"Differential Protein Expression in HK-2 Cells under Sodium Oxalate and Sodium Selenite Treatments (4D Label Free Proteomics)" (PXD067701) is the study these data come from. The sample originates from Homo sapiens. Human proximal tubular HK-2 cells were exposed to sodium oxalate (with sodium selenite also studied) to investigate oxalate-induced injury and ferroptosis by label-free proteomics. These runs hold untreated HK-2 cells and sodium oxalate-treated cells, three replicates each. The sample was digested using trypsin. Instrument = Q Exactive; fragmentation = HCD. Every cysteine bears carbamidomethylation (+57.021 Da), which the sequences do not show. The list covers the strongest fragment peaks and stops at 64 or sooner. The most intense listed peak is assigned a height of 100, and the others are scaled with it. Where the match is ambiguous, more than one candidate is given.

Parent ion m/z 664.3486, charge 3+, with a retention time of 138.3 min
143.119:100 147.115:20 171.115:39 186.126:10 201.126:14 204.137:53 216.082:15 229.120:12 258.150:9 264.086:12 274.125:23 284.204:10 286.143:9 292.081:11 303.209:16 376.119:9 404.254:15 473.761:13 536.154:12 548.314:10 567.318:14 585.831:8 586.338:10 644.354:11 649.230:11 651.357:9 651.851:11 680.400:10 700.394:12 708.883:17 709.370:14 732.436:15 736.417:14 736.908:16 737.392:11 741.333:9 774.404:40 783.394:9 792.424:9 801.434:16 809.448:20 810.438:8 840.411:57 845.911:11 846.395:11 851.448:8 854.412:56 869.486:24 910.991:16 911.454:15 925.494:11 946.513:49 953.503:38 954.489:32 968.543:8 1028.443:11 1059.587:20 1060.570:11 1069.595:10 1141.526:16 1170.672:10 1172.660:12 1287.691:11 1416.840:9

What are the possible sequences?
GIICMEDLIHEIYTVGK [0.99]

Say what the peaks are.
mz,ion
143.119,a2+
147.115,y1+
171.115,b2+
186.126,y2-H2O+
201.126,TV internal
204.137,y2+
229.120,DL internal
264.086,CM-CO internal
274.125,IC internal
284.204,b3+
292.081,CM internal
303.209,y3+
376.119,MED internal
404.254,y4+
473.761,y8++
536.154,CMED internal
567.318,y5+
644.354,y11++
680.400,y6+
708.883,y12++
774.404,y13++
792.424,y7-NH3+
809.448,y7+
845.911,y14-NH3++
854.412,y14++
946.513,y8+
1059.587,y9+
1172.660,y10+
1287.691,y11+

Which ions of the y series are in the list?
y1, y2, y3, y4, y5, y6, y7, y8, y9, y10, y11, y12, y13 and y14.

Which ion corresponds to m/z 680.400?
The m/z 680.400 peak is y6+, meaning the last 6 residues (IYTVGK), charge 1+.

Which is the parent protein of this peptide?
Large ribosomal subunit protein uL30 (RPL7, P18124), residues 183 to 199.